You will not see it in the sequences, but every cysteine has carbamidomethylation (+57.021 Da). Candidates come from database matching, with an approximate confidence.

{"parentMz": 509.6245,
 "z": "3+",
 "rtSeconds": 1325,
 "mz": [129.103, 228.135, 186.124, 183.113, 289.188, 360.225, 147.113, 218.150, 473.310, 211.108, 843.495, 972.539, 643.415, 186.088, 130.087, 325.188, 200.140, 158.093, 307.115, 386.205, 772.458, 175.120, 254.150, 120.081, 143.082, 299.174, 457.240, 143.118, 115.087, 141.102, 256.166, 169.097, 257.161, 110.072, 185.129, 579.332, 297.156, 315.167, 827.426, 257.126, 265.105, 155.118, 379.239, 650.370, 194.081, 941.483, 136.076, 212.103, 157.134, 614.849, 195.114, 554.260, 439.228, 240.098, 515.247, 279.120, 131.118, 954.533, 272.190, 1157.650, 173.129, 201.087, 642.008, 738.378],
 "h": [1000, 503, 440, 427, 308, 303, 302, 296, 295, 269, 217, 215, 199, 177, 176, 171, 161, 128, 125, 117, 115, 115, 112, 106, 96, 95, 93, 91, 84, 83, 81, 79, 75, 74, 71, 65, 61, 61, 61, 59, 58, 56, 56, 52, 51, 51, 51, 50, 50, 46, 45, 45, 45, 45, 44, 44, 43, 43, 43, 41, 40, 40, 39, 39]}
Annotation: 147.113: y1 | 218.150: y2 | 289.188: y3 | 360.225: y4 | 473.310: y5 | 643.415: y7 | 772.458: y8 | 843.495: y9 | 972.539: y10 | 1157.650: y12 | 579.332: y12 2+ | 614.849: y13 2+ | 650.370: y14 2+ | 228.135: b2 | 299.174: b3 | 129.103: y1-H2O | 130.087: y1-NH3 | 954.533: y10-H2O | 211.108: b2-NH3 | 738.378: b8-NH3 | 200.140: a2 | 115.087: int. AA-CO | 143.082: int. AA | 157.134: int. LA-CO | 158.093: int. NA-CO | 185.129: int. LA | 186.088: int. NA | 186.124: int. GK | 201.087: int. EA | 256.166: int. LAA | 257.126: int. NAA | 257.161: int. AGK | 297.156: int. GKE-H2O | 315.167: int. GKE | 386.205: int. AGKE
Proposed peptides:
1. LNAAGKEAEGILAAAK, very strong
Chemical formula: C66H115N19O22
Mass error: +3.4 ppm
Intensity explained: 73%
Cleavages seen: 12 of 15
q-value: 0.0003
Observed mass: 1525.852 Da

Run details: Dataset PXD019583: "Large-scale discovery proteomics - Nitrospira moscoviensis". The sample analysed here came from Nitrospira moscoviensis. Sample details: strain: M-1; genome: NZ_CP011801.1; material: cells; medium: NOB mineral salts medium with nitrite; setting: membrane bioreactor, steady state; extract: membrane protein fraction (DDM solubilised). The peptides come from proteins digested with trypsin. MS used: Q Exactive.